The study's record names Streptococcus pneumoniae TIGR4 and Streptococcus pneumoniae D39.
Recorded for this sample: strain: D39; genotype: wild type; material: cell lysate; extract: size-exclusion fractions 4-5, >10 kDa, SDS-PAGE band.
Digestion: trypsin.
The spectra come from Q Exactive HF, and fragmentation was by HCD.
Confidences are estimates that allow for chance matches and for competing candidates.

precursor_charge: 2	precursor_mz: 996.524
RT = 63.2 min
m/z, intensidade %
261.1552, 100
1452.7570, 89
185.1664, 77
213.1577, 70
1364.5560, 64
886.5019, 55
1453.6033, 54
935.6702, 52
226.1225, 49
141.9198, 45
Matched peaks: 185.17 is a2, 213.16 is b2, 261.16 is y2, 886.50 is y8-17, 1452.76 is y13
Peptide matches:
1. IVVNNPHEADIELSSLNK | low, 60%